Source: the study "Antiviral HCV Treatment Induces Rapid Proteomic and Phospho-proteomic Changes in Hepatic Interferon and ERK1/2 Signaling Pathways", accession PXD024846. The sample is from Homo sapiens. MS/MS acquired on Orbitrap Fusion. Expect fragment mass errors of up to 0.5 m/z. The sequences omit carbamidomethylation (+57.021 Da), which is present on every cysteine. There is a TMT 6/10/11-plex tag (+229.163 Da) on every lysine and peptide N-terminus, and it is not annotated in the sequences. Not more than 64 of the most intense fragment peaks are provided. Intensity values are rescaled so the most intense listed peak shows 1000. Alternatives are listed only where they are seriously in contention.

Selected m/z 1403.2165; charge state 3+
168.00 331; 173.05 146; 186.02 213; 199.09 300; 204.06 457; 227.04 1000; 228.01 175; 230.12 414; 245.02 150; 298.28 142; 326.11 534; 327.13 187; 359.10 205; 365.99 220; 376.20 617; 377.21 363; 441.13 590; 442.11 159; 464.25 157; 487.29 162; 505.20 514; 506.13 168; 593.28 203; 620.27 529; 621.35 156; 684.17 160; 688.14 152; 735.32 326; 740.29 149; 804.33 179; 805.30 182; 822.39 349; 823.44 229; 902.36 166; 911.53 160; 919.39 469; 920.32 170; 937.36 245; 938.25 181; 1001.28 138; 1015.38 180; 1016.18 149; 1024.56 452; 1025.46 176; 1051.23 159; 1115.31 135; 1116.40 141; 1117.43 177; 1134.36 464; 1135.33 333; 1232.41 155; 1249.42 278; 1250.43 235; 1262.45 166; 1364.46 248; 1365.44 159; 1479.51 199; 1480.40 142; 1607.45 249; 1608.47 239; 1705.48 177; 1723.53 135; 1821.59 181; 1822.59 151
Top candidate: FSEM(ox)M(ox)NNM(ox)GGDEDVDLPEVDGADDDSQDS(ph)DDEK (0.75) or FSEM(ox)M(ox)NNM(ox)GGDEDVDLPEVDGADDDS(ph)QDSDDEK (0.25)
Same sequence; the site is what is uncertain.
Organism: Homo sapiens
Neutral mass: 4206.628 Da
What each peak is under the best match: {"376.20": "y1", "505.20": "y2", "620.27": "y3", "735.32": "y4", "902.36": "y5", "1232.41": "y8", "1705.48": "y13", "464.25": "b2", "593.28": "b3", "740.29": "b4", "1001.28": "b6", "1115.31": "b7", "1262.45": "b8", "487.29": "y2-H2O", "804.33": "y5-H3PO4", "919.39": "y6-H3PO4", "1134.36": "y8-H3PO4", "1249.42": "y9-H3PO4", "1364.46": "y10-H3PO4", "1479.51": "y11-H3PO4", "1821.59": "y15-H3PO4", "911.53": "y15-H3PO4(2+)", "359.10": "y1-NH3 or y4-H2O(2+)", "1024.56": "y17-H3PO4(2+) or y16(2+)", "506.13": "y2 M+1", "621.35": "y3 M+1", "920.32": "y6-H3PO4 M+1", "1135.33": "y8-H3PO4 M+1", "1250.43": "y9-H3PO4 M+1", "1365.44": "y10-H3PO4 M+1", "1480.40": "y11-H3PO4 M+1", "1822.59": "y15-H3PO4 M+1"}